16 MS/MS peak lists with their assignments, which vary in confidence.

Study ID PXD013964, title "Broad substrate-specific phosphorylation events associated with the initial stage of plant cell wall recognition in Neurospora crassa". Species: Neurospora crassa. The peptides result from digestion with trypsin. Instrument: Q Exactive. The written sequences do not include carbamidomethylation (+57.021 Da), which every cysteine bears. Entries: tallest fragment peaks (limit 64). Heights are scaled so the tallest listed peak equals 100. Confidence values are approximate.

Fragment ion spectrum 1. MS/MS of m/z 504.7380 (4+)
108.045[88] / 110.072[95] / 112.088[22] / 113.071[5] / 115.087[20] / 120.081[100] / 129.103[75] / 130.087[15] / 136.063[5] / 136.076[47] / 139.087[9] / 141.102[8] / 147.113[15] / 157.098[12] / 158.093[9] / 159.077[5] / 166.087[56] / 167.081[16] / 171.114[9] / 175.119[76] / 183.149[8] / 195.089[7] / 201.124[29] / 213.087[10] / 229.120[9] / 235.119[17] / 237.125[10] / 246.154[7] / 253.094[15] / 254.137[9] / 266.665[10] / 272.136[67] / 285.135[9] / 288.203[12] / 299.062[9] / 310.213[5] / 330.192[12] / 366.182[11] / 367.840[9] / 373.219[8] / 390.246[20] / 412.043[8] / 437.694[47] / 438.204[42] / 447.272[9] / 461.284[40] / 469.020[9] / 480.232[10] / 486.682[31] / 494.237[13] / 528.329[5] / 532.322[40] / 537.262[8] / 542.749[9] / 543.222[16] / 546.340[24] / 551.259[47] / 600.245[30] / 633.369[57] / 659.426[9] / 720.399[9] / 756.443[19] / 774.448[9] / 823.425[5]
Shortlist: {"RDPS(+79.97)PSHDINPSTAASKR": "probable", "RDPSPS(+79.97)HDINPSTAASKR": "unlikely"}
Monoisotopic mass: 2014.9222 Da
Error: +0.4 ppm
Order taken from the database: R1-D2, P3-D8, S16-K17
Assigned peaks, assuming the first:
mz,ion
110.072,immonium H
175.119,y1
272.136,b2
633.369,y6
437.694,b8-H3PO4^2
551.259,b10-H3PO4^2
461.284,y4
532.322,y5
486.682,b8^2
600.245,b10^2
201.124,internal DI-CO
112.088,immonium R-NH3
390.246,y3
543.222,b9^2
253.094,internal HD
494.237,b9-H3PO4^2
213.087,internal DP
266.665,y5^2
158.093,y1-NH3
720.399,y7
229.120,internal DI
373.219,y3-NH3
159.077,internal AS

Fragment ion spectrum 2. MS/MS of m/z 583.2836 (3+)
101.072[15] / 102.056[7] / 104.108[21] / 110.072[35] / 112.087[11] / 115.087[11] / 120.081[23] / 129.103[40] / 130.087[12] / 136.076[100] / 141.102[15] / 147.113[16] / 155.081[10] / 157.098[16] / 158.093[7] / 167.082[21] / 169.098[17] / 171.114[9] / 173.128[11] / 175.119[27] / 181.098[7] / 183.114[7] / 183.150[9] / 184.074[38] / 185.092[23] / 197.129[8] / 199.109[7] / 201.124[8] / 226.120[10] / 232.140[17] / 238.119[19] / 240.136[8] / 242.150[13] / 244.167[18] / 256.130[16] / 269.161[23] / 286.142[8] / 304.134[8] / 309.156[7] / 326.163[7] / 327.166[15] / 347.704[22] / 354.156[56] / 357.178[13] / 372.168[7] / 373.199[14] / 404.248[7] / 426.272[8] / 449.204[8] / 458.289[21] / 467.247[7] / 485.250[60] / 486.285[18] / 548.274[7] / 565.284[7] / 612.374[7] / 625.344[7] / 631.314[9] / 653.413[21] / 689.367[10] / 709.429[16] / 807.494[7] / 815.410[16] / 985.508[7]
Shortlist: {"SPTYVT(+79.97)QYPSVLSPK picked at isotope +1": "probable"}
Monoisotopic mass: 1745.8277 Da
Order taken from the database: S1-P2, T6-S13
Assigned peaks:
mz,ion
136.076,immonium Y
129.103,y1-H2O
185.092,b2
167.082,b2-H2O
244.167,y2
147.113,y1
709.429,y7-H2O
157.098,a2
101.072,immonium Q
130.087,y1-NH3
631.314,b6-H3PO4
426.272,y4-H2O
449.204,b4
286.142,b3
612.374,y6-H2O
548.274,b5

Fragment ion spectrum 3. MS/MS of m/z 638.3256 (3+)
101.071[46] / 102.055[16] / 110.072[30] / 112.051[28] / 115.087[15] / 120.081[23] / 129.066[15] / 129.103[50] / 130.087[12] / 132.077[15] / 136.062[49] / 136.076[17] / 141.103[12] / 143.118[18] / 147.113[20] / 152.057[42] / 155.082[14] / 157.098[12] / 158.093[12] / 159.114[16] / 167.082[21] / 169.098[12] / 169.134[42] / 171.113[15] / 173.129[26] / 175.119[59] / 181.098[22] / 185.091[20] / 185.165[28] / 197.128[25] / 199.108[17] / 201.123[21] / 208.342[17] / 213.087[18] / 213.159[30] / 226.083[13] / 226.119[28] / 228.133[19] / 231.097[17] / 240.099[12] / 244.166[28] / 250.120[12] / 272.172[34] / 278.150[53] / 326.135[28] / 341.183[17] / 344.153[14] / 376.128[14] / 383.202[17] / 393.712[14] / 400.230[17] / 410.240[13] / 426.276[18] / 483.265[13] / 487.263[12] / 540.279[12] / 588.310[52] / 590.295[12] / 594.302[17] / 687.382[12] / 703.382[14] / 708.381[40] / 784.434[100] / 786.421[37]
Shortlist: {"TPPPQSLT(+79.97)VQPVTSPQR": "possible", "TPPPQS(+79.97)LTVQPVTSPQR": "unlikely", "T(+79.97)PPPQSLTVQPVTSPQR": "unlikely"}
Assigned peaks, assuming the first:
mz,ion
784.434,y7
175.119,y1
278.150,b3-H2O
588.310,y5
101.071,immonium Q
181.098,b2-H2O
400.230,y3
199.108,b2
383.202,y3-NH3
171.113,a2
703.382,b7-H2O
687.382,y6
590.295,b6-H2O
487.263,y4
158.093,y1-NH3

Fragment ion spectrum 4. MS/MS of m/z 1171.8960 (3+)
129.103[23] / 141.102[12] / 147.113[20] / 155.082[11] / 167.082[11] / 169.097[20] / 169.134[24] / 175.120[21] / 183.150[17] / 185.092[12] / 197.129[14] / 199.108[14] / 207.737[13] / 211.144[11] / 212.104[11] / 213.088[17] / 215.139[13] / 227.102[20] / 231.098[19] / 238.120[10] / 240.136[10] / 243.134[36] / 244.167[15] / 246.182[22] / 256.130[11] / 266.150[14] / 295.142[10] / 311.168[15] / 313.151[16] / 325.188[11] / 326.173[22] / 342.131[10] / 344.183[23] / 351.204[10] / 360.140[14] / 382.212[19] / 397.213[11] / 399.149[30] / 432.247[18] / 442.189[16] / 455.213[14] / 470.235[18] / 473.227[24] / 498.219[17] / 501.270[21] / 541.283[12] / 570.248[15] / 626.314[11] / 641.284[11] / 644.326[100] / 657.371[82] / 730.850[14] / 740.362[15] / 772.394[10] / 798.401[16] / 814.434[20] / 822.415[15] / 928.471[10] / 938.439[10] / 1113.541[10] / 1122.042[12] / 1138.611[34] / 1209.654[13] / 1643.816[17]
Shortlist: {"IETELPSQEQAVESVT(+79.97)PTGVEAPLNGLPDADVK": "possible", "IETELPS(+79.97)QEQAVESVTPTGVEAPLNGLPDADVK": "unlikely", "IETELPSQEQAVESVTPT(+79.97)GVEAPLNGLPDADVK": "unlikely", "IETELPSQEQAVES(+79.97)VTPTGVEAPLNGLPDADVK": "unlikely"}
Assigned peaks, assuming the first:
mz,ion
644.326,y6
243.134,b2
1138.611,y11
399.149,internal PDAD
473.227,b4
129.103,y1-H2O
344.183,b3
326.173,b3-H2O
246.182,y2
147.113,y1
814.434,y8
382.212,internal PLNG
432.247,y4
498.219,internal PDADV
313.151,internal PSQ
455.213,b4-H2O
360.140,internal ETE
1209.654,y12
215.139,a2
626.314,y6-H2O
256.130,internal PTG
325.188,internal PLN
928.471,y9
342.131,internal ETE-H2O
295.142,internal PSQ-H2O
238.120,internal PTG-H2O

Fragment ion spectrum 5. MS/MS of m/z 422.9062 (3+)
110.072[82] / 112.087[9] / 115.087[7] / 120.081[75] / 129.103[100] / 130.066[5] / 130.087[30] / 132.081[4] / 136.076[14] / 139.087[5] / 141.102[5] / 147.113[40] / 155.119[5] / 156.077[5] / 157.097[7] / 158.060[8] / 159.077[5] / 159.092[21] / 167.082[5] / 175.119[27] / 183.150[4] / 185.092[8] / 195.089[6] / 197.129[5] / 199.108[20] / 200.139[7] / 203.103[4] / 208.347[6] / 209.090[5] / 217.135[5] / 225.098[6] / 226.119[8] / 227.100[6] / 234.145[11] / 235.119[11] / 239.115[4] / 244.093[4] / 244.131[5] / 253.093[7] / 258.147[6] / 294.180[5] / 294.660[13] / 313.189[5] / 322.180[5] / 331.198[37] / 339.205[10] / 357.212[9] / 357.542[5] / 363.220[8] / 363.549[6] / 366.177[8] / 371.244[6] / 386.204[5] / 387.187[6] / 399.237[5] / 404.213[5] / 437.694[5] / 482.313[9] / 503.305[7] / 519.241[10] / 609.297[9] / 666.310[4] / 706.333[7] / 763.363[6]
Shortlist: {"DKIDHITIPSK": "confident"}
Monoisotopic mass: 1265.6980 Da
Error: -0.9 ppm
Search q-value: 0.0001
Order taken from the database: D1-K2, D4-H5, I6-I8
Assigned peaks:
mz,ion
129.103,y1-H2O
110.072,immonium H
147.113,y1
331.198,y3
130.087,y1-NH3
234.145,y2
339.205,b3-H2O
357.212,b3
609.297,b5
226.119,b2-H2O
366.177,internal IDH
157.097,y3-H2O^2
227.100,b2-NH3
313.189,y3-H2O
244.131,b2

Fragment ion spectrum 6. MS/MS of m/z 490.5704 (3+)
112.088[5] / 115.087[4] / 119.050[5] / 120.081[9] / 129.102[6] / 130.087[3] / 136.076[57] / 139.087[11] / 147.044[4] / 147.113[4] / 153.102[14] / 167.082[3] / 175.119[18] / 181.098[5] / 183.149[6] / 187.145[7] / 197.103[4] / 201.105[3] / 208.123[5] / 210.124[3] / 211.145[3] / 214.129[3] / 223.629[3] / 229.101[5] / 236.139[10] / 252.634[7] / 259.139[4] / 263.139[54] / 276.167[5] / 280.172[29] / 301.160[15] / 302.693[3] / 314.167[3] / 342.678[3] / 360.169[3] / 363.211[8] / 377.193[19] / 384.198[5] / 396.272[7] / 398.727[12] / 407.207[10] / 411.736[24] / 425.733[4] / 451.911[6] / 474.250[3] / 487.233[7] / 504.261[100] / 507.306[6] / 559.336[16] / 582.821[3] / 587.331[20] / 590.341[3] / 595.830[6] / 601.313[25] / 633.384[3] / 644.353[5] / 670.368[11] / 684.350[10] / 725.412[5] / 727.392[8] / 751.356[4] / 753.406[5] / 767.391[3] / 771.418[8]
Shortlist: {"YGRPLTT(+79.97)PPMTR": "probable"}
Monoisotopic mass: 1468.6898 Da
Error: -0.3 ppm
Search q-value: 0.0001
Order taken from the database: Y1-R3, T6-T7
Assigned peaks:
mz,ion
504.261,y4
136.076,immonium Y
601.313,y5
587.331,b5
377.193,b3
175.119,y1
559.336,a5
301.160,y5^2
670.368,b6-H2O
684.350,y6-H3PO4
407.207,y3
771.418,b7-H3PO4
252.634,y4^2
487.233,y4-NH3
183.149,internal PL-CO
276.167,y2
112.088,immonium R-NH3
229.101,internal PM
259.139,y2-NH3
211.145,internal PL
342.678,y6-H3PO4^2
474.250,b4
360.169,b3-NH3
214.129,internal GR
201.105,internal PM-CO

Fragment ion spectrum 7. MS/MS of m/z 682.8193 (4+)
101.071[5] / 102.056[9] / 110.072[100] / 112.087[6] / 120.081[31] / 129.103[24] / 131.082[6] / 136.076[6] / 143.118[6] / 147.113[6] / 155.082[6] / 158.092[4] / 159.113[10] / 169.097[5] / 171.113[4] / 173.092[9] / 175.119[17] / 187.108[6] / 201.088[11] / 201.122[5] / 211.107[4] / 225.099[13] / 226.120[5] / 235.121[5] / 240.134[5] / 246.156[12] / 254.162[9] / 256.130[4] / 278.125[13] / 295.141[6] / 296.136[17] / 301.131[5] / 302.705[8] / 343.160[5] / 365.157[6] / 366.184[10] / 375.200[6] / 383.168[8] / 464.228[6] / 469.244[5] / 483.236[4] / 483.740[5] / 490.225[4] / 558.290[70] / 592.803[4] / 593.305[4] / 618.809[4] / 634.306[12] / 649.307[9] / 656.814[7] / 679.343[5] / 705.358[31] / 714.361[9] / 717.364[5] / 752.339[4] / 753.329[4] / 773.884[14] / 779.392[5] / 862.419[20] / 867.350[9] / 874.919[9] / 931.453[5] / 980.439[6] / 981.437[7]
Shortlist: {"SAHSVSSLLSDHPQS(+79.97)PRPGQFSGGGR": "probable"}
Monoisotopic mass: 2727.2515 Da
Error: -1.2 ppm
Order taken from the database: S1-H3, V5-L8, L9-S15, P16-R17, P18-G25
Assigned peaks:
mz,ion
110.072,immonium H
558.290,y11^2
120.081,immonium F
705.358,y14-H3PO4^2
862.419,y9
296.136,b3
175.119,y1
773.884,y15-H3PO4^2
278.125,b3-H2O
225.099,internal HS
159.113,internal SV-CO
254.162,internal PR
874.919,y17-H3PO4^2
383.168,b4
365.157,b4-H2O
187.108,internal SV
464.228,b5-H2O
112.087,immonium R-NH3
155.082,internal PG
980.439,y18^2
131.082,a2
101.071,immonium Q
169.097,internal SV-H2O
201.122,internal SL
226.120,internal PQ
931.453,y18-H3PO4^2
235.121,internal HP
158.092,y1-NH3
593.305,y12-H3PO4^2 iso1
592.803,y12-H3PO4^2

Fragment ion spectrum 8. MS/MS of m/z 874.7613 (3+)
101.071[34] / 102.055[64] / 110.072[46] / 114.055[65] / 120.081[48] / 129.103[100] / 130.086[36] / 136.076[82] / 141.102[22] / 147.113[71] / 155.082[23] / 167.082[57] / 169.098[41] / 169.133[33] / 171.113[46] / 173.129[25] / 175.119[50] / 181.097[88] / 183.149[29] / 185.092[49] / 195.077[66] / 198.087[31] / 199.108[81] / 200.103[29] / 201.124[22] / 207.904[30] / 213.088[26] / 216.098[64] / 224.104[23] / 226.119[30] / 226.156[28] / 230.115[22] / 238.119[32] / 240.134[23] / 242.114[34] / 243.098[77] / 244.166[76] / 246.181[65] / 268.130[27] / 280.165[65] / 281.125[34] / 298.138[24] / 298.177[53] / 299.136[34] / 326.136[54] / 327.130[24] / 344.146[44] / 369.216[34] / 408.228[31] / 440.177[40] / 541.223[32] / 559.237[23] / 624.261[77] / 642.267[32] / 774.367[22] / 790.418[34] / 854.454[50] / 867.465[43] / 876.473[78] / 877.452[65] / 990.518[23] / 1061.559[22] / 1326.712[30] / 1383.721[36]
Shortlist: {"(+42.01)-AETNTTIPTVAGPISEVRSS(+79.97)QDVK": "unlikely", "(+42.01)-AETNTTIPTVAGPISEVRS(+79.97)SQDVK": "unlikely", "(+42.01)-AETNTTIPTVAGPIS(+79.97)EVRSSQDVK": "unlikely"}
Assigned peaks, assuming the first:
mz,ion
129.103,y1-H2O
876.473,y17-H3PO4^2
243.098,b2
147.113,y1
114.055,b1
280.165,internal PTV-H2O
246.181,y2
102.055,immonium E
326.136,b3-H2O
298.177,internal PTV
344.146,b3
440.177,b4-H2O
130.086,y1-NH3
1383.721,y13-H3PO4
101.071,immonium Q
369.216,internal PTVA
541.223,b5-H2O
226.119,internal AGP
1326.712,y12-H3PO4
559.237,b5

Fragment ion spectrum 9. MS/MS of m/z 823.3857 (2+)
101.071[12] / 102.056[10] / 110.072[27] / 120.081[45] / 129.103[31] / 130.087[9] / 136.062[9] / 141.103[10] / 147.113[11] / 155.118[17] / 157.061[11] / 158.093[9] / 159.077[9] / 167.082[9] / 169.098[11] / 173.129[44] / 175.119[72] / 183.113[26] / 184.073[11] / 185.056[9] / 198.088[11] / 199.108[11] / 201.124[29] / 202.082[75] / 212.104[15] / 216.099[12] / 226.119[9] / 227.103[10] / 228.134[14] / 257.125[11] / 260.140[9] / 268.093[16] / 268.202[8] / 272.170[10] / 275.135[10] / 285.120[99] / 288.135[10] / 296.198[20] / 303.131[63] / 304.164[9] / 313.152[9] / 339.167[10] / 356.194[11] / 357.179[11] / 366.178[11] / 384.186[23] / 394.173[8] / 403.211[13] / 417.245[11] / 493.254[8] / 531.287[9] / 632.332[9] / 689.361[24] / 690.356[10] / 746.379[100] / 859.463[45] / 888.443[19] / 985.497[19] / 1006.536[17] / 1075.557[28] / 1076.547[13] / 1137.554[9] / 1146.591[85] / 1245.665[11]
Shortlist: {"SNTVAS(+79.97)FLGGTNLER": "confident"}
Monoisotopic mass: 1644.7509 Da
Error: +3.6 ppm
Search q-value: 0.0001
Order taken from the database: S1-N2, V4-S6
Assigned peaks:
mz,ion
746.379,y7
285.120,b3-H2O
1146.591,y11-H3PO4
202.082,b2
175.119,y1
303.131,b3
120.081,immonium F
859.463,y8
173.129,internal TV-CO
201.124,internal TV
1075.557,y10-H3PO4
183.113,internal TV-H2O
689.361,y6
384.186,b4-H2O
1006.536,y9
228.134,internal NL
216.099,internal NT
198.088,internal NT-H2O
184.073,b2-H2O
417.245,y3
1245.665,y12-H3PO4
357.179,internal NLE
102.056,immonium E
339.167,internal NLE-H2O
275.135,a3
158.093,y1-NH3
185.056,b2-NH3
304.164,y2
159.077,internal GT
632.332,y5
531.287,y4

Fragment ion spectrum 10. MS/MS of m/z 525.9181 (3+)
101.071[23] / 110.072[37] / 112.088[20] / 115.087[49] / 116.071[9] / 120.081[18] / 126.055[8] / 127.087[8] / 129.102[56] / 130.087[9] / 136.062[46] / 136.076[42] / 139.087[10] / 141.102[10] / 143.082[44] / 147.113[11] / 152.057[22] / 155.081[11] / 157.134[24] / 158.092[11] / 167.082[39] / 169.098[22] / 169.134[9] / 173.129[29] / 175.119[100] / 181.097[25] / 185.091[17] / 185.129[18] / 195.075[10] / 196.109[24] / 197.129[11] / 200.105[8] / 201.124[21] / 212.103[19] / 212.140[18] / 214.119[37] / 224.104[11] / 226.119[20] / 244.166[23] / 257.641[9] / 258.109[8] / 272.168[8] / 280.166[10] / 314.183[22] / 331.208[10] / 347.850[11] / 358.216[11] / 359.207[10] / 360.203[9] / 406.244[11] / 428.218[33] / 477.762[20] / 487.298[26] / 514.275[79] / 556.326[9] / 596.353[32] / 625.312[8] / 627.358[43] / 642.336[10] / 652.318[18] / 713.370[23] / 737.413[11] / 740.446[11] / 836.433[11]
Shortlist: {"GPSRAGGS(+79.97)IAQPQNR": "possible", "GPS(+79.97)RAGGSIAQPQNR": "unlikely"}
Assigned peaks, assuming the first:
mz,ion
175.119,y1
514.275,y4
214.119,a3
713.370,y6
101.071,immonium Q
112.088,immonium R-NH3
652.318,b8-H3PO4
158.092,y1-NH3
155.081,b2
224.104,b3-H2O
836.433,b10-H3PO4
642.336,y5
257.641,y4^2
625.312,y5-NH3
127.087,a2

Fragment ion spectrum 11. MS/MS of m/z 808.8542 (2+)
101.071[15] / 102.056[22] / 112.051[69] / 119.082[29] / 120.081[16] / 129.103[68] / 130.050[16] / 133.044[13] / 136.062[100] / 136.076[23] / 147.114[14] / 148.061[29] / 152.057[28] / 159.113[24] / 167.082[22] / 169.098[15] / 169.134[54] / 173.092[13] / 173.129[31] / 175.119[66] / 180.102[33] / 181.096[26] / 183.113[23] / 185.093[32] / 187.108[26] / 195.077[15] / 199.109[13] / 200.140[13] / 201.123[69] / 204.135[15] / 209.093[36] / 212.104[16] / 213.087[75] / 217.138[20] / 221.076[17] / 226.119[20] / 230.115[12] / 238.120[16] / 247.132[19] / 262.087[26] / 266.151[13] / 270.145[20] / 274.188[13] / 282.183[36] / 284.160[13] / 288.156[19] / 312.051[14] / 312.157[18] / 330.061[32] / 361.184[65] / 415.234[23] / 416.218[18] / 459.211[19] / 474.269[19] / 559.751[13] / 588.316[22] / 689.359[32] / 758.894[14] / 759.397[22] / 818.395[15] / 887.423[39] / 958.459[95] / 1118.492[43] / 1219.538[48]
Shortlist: {"ISVTCAS(+79.97)ETNIGER": "confident"}
Monoisotopic mass: 1615.6913 Da
Error: +1.6 ppm
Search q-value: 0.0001
Order taken from the database: I1-S2, V3-S7, G12-E13
Assigned peaks:
mz,ion
958.459,y9-H3PO4
201.123,b2
175.119,y1
361.184,y3
1219.538,y11-H3PO4
1118.492,y10-H3PO4
887.423,y8-H3PO4
282.183,b3-H2O
689.359,y6
173.129,a2
183.113,b2-H2O
102.056,immonium E
588.316,y5
270.145,internal SVT-H2O
288.156,internal SVT
474.269,y4
818.395,y7
559.751,y10-H3PO4^2
133.044,immonium C(cam)

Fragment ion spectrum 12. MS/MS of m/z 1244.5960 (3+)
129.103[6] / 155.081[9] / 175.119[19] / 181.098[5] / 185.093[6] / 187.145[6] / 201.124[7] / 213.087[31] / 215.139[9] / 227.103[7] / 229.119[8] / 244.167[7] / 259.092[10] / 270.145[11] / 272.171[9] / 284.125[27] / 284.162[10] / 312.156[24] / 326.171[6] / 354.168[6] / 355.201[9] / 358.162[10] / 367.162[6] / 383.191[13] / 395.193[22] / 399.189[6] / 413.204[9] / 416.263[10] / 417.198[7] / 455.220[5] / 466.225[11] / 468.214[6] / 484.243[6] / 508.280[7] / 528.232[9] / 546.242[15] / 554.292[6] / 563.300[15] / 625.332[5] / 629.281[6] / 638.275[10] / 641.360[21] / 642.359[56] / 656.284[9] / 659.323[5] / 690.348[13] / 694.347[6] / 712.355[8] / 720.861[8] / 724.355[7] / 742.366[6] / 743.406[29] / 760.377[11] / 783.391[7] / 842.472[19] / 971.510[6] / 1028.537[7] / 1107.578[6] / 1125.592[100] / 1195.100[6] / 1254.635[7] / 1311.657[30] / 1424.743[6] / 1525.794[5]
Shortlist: {"STVEEITPEGTTST(+79.97)PTIAPDVTLGEPGEVTPEQLR": "possible", "STVEEITPEGTTS(+79.97)TPTIAPDVTLGEPGEVTPEQLR": "unlikely", "STVEEITPEGTTSTPT(+79.97)IAPDVTLGEPGEVTPEQLR": "unlikely", "STVEEITPEGT(+79.97)TSTPTIAPDVTLGEPGEVTPEQLR": "unlikely"}
Assigned peaks, assuming the first:
mz,ion
1125.592,y10
642.359,y5
213.087,internal PD
1311.657,y12
743.406,y6
284.125,internal PEG
312.156,internal PDV
175.119,y1
842.472,y7
546.242,b5
563.300,y10^2
383.191,internal APDV
270.145,b3-H2O
760.377,b7
416.263,y3
259.092,internal EE
358.162,internal VEE
215.139,internal IT
413.204,internal PDVT
528.232,b5-H2O
155.081,internal PG
229.119,internal VE
201.124,internal TV
1028.537,y9
1254.635,y11
227.103,internal PE
417.198,b4
1107.578,y10-H2O
187.145,internal IT-CO
484.243,internal PGEVT
742.366,b7-H2O
1424.743,y13
399.189,b4-H2O
185.093,internal PD-CO
554.292,y10-H2O^2
971.510,y8
659.323,b6
625.332,y5-NH3
1525.794,y14

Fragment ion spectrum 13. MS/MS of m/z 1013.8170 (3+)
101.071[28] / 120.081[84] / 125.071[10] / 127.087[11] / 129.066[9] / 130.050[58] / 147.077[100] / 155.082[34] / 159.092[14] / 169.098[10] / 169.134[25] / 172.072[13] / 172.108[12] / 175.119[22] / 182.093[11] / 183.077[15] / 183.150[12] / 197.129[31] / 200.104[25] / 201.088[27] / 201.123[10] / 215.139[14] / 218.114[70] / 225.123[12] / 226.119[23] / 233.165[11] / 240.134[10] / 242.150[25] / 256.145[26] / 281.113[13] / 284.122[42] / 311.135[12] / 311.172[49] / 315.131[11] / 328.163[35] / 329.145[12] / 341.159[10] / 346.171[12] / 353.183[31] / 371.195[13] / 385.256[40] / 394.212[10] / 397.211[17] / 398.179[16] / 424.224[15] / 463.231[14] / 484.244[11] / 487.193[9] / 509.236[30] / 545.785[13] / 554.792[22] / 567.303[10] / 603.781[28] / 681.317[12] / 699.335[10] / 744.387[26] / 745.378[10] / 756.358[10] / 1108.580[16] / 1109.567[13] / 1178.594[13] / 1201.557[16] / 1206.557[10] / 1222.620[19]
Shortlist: {"EIQAQEGISGLPVNPWGGPPTSGNST(+79.97)PLR": "possible", "EIQAQEGISGLPVNPWGGPPTSGNS(+79.97)TPLR": "unlikely", "EIQAQEGISGLPVNPWGGPPTS(+79.97)GNSTPLR": "unlikely", "EIQAQEGISGLPVNPWGGPPT(+79.97)SGNSTPLR": "unlikely"}
Assigned peaks, assuming the first:
mz,ion
311.172,internal PVN
385.256,y3
328.163,internal QAQ
353.183,b3-H2O
101.071,immonium Q
603.781,y11^2
554.792,y11-H3PO4^2
175.119,y1
1222.620,y13-H3PO4
1108.580,b11-H2O
424.224,b4-H2O
159.092,immonium W
215.139,a2
371.195,b3
1109.567,b11-NH3
329.145,internal AQE
225.123,b2-H2O
311.135,internal AQE-H2O
681.317,b6-H2O
315.131,internal QEG
1206.557,y11
756.358,b7
699.335,b6

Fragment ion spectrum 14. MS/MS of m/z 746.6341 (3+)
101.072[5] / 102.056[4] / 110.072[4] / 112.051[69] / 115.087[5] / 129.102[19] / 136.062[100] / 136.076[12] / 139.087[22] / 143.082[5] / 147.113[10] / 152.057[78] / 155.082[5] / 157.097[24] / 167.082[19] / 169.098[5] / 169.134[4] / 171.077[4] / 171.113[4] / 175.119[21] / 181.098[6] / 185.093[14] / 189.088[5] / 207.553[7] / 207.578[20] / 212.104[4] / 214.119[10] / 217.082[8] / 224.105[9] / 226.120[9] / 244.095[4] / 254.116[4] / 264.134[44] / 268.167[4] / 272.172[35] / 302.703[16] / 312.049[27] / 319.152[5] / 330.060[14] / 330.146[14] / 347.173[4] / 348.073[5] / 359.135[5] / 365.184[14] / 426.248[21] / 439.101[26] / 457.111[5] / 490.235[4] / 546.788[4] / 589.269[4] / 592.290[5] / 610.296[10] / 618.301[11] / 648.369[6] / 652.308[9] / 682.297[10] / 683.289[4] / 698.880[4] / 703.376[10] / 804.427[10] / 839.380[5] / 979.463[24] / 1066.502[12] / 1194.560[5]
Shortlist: {"S(+79.97)PPTPGS(+79.97)PYQSPTEHNEPR": "possible", "SPPT(+79.97)PGS(+79.97)PYQSPTEHNEPR": "possible"}
Assigned peaks, assuming the first:
mz,ion
264.134,b3-H3PO4
272.172,y2
979.463,y8
175.119,y1
167.082,b2-H3PO4
365.184,b4-H3PO4
136.076,immonium Y
1066.502,y9
652.308,y5
1194.560,y10
839.380,y15-H3PO4^2
101.072,immonium Q
102.056,immonium E
589.269,y10-NH3^2
490.235,y8^2
110.072,immonium H

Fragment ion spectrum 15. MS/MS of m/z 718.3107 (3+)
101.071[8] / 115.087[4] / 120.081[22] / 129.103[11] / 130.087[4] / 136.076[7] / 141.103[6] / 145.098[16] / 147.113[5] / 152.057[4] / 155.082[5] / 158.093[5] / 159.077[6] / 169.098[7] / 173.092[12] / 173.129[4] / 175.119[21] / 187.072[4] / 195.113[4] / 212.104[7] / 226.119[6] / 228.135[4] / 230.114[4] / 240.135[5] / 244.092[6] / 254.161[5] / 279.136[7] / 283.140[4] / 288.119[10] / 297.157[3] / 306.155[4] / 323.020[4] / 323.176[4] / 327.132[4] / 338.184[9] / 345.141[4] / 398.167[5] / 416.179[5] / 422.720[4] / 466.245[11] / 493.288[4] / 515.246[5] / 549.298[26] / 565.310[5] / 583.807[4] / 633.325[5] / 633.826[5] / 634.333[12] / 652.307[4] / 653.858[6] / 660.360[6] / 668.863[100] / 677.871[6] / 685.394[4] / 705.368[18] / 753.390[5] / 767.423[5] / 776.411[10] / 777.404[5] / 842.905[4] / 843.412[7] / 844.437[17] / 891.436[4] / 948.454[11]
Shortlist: {"TADAGVQTDFTGDAAS(+79.97)VQYR": "confident"}
Monoisotopic mass: 2151.9110 Da
Error: -0.3 ppm
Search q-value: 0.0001
Order taken from the database: T1-A2, A4-G5, Q7-S16
Assigned peaks:
mz,ion
120.081,immonium F
175.119,y1
705.368,y6-H3PO4
145.098,a2
173.092,b2
634.333,y5-H3PO4
466.245,y3
948.454,y9-H3PO4
776.411,y7-H3PO4
288.119,b3
338.184,y2
101.071,immonium Q
136.076,immonium Y
244.092,internal DAG
416.179,b5
565.310,y4
155.082,b2-H2O
158.093,y1-NH3
398.167,b5-H2O
515.246,b6
228.135,internal AGV
891.436,y8-H3PO4
345.141,internal QTD
327.132,internal QTD-H2O

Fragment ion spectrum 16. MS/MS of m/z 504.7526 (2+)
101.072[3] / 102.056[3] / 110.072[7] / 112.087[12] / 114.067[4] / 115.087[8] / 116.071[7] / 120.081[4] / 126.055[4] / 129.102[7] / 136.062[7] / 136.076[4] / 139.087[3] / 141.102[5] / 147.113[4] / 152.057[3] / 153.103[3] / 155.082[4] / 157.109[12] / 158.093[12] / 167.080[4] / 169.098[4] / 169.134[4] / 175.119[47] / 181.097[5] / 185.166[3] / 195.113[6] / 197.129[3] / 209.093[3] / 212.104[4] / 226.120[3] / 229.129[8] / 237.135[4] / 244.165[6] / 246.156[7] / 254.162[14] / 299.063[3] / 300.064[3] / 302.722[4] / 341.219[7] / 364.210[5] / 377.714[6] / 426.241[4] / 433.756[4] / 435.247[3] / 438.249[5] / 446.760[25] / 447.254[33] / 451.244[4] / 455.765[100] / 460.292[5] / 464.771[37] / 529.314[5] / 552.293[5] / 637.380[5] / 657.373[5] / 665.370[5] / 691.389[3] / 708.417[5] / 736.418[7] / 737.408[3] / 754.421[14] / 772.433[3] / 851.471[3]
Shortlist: {"RPQS(+79.97)TIAR": "probable"}
Monoisotopic mass: 1007.4913 Da
Error: -0.7 ppm
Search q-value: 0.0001
Order taken from the database: R1-P2, Q3-S4, T5-I6
Assigned peaks:
mz,ion
455.765,precursor-H3PO4^2
175.119,y1
254.162,b2
754.421,y7-H3PO4
158.093,y1-NH3
112.087,immonium R-NH3
157.109,y1-H2O
229.129,y2-NH3
736.418,b7-H3PO4
246.156,y2
377.714,y7-H3PO4^2
665.370,b6-H3PO4
657.373,y6-H3PO4
529.314,y5-H3PO4
364.210,b3-H2O
552.293,b5-H3PO4
460.292,y4
237.135,b2-NH3
451.244,b4-H3PO4
226.120,b4-H3PO4^2
101.072,immonium Q